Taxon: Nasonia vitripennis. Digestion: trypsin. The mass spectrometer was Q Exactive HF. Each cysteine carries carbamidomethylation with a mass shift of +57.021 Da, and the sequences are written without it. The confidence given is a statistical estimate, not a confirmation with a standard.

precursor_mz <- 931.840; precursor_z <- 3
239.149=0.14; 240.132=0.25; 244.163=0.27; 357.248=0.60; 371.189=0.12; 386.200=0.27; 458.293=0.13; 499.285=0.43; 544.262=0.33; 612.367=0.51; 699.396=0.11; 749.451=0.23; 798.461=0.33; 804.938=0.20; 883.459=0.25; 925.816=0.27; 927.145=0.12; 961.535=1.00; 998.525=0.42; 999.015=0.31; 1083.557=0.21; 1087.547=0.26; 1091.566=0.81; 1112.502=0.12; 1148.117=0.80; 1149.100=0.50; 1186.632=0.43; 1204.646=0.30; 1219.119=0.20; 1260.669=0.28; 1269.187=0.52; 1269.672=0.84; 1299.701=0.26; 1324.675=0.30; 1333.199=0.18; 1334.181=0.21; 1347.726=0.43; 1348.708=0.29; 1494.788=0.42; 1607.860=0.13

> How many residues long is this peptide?
25 amino acid residues.

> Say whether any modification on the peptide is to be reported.
The answer is no.

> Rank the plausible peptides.
KQEIISVSSDVLFSNGKPDKYTPIK
How sure: 99%
Next best: none

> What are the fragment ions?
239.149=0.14 b2-H2O; 240.132=0.25 b2-NH3; 244.163=0.27 ?; 357.248=0.60 y3; 371.189=0.12 int. QEI; 386.200=0.27 b3; 458.293=0.13 y4; 499.285=0.43 b4; 544.262=0.33 ?; 612.367=0.51 b5; 699.396=0.11 b6; 749.451=0.23 y6; 798.461=0.33 b7; 804.938=0.20 ?; 883.459=0.25 ?; 925.816=0.27 precursor-H2O+++; 927.145=0.12 ?; 961.535=1.00 y8; 998.525=0.42 y18++; 999.015=0.31 ?; 1083.557=0.21 ?; 1087.547=0.26 b10; 1091.566=0.81 y20++; 1112.502=0.12 ?; 1148.117=0.80 y21++; 1149.100=0.50 ?; 1186.632=0.43 b11; 1204.646=0.30 y22++; 1219.119=0.20 b22++; 1260.669=0.28 y23-NH3++; 1269.187=0.52 y23++; 1269.672=0.84 ?; 1299.701=0.26 b12; 1324.675=0.30 y24-NH3++; 1333.199=0.18 y24++; 1334.181=0.21 ?; 1347.726=0.43 y12; 1348.708=0.29 ?; 1494.788=0.42 y13; 1607.860=0.13 y14

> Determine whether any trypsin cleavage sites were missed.
2, after K1 and K20.

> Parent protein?
Apolipophorins (100120378, A0A7M7G5E8), residues 910 to 934.